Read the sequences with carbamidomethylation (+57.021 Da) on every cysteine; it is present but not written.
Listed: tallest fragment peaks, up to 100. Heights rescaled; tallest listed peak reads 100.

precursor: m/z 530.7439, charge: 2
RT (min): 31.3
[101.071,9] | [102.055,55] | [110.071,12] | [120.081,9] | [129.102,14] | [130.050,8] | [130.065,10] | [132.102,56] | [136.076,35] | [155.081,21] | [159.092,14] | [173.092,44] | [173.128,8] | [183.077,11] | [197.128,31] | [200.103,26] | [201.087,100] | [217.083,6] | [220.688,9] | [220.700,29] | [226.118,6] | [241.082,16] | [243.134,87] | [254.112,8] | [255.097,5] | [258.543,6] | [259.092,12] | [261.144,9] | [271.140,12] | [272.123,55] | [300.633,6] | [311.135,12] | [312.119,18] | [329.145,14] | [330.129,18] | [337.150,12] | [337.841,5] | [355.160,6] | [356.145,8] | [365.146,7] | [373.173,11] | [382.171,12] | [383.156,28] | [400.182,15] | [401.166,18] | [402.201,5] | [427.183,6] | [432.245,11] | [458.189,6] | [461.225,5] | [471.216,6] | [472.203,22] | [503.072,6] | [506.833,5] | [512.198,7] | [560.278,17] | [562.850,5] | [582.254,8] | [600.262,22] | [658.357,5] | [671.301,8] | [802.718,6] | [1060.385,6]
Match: AEAEAQAEEL (99%)
Modified residues: none
Elemental formula: C43H69N11O20
Calculated mass: 1059.4720 Da
Peptide ends: one end was not made by the enzyme
Order taken from the database: A1-E2
Annotation: 101.07 -> Imm-Q, 102.06 -> Imm-E, 132.10 -> y1, 173.09 -> a2, 183.08 -> b2-H2O, 200.10 -> internal AQ, 201.09 -> b2, 241.08 -> internal EE-H2O, 243.13 -> y2-H2O, 254.11 -> b3-H2O, 259.09 -> internal EE, 261.14 -> y2, 271.14 -> internal AQA, 272.12 -> b3, 311.14 -> internal EAQ-H2O, 312.12 -> internal EAE-H2O, 329.15 -> internal EAQ, 330.13 -> internal EAE, 373.17 -> a4, 383.16 -> b4-H2O, 400.18 -> internal AEAQ, 401.17 -> b4, 458.19 -> internal QAEE, 461.23 -> y4, 472.20 -> b5, 582.25 -> b6-H2O, 600.26 -> b6, 671.30 -> b7

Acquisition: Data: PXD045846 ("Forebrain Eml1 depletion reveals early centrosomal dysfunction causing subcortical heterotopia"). The origin of the sample is Mus musculus. Digestion was done with trypsin. The measurements used Q Exactive as the mass spectrometer and HCD for fragmentation.